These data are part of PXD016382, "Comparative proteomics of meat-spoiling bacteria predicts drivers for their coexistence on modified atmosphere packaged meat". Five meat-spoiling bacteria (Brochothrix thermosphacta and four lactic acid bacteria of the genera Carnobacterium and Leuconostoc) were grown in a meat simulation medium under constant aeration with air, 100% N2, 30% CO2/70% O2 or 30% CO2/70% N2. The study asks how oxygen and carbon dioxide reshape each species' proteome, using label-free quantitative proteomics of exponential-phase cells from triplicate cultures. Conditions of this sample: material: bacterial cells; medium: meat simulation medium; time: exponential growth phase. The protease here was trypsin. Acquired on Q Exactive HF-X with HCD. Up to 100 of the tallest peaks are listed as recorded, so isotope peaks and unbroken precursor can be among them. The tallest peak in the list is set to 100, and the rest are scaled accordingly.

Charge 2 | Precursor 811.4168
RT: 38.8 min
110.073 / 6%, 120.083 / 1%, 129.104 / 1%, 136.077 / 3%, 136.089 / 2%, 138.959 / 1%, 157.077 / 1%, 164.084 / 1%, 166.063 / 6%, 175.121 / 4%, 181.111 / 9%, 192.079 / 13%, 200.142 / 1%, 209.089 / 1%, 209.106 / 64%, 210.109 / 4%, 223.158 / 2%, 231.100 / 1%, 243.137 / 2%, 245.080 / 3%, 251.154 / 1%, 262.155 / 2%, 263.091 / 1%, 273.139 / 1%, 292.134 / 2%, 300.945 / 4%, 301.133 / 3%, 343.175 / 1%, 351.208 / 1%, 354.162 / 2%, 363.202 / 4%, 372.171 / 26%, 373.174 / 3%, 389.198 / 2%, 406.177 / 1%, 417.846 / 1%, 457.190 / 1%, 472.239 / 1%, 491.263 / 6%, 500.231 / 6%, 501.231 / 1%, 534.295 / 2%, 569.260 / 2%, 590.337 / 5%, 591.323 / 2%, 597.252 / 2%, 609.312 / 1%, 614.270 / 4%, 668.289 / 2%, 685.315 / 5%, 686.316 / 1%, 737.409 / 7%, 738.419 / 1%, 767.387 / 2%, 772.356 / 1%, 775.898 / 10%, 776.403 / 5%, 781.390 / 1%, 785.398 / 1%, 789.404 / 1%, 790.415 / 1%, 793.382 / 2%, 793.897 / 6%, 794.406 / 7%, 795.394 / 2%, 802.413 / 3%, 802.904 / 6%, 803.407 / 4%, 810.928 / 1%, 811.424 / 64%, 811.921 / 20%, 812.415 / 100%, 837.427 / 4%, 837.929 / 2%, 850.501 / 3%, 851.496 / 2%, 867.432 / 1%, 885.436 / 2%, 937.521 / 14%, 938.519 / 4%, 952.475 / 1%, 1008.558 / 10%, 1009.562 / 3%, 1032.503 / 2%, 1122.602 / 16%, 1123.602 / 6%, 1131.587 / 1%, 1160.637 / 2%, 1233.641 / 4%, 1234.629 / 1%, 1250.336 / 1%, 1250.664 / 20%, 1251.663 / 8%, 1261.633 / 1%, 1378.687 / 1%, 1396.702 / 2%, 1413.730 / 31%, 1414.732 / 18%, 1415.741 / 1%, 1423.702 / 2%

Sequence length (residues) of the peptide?
A total of 14 residues.

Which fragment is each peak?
{"209.106": "b2", "1413.730": "y12", "372.171": "b3", "1250.664": "y11", "1414.732": "y12 13C", "1122.602": "y10", "937.521": "y8", "775.898": "y13(2+)", "1008.558": "y9", "181.111": "a2", "1251.663": "y11 13C", "737.409": "y6", "802.904": "prec-17(2+)", "110.073": "immonium H", "500.231": "b4", "1123.602": "y10 13C", "491.263": "y4", "776.403": "y13(2+) 13C", "685.315": "b6", "590.337": "y5", "210.109": "b2 13C", "938.519": "y8 13C", "614.270": "b5", "175.121": "y1", "803.407": "prec-17(2+) 13C", "363.202": "y3", "1233.641": "y11-17", "373.174": "b3 13C", "136.077": "immonium Y", "1009.562": "y9 13C", "802.413": "prec-18(2+)", "301.133": "int(HY)", "292.134": "int(YQ)", "354.162": "b3-18", "1396.702": "y12-17", "1032.503": "b9", "767.387": "y13-17(2+)", "885.436": "b8", "597.252": "b5-17", "668.289": "b6-17", "262.155": "y2", "686.316": "b6 13C", "406.177": "int(YQN)", "1415.741": "y12 13C2", "738.419": "y6 13C", "273.139": "int(HY-28)", "472.239": "a4", "501.231": "b4 13C", "120.083": "immonium F"}

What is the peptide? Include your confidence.
AHYQNASLFVQTSR
Est. probability: 0.99

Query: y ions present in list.
y1, y2, y3, y4, y5, y6, y8, y9, y10, y11, y12 and y13.

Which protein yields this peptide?
Glycosyltransferase (KII88_00100, A0AB35FWZ0, Leuconostoc gelidum), residues 248 to 261 (shared; other genes: 1).

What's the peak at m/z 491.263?
m/z 491.263 corresponds to y4, i.e. the last 4 residues (QTSR), charge 1+.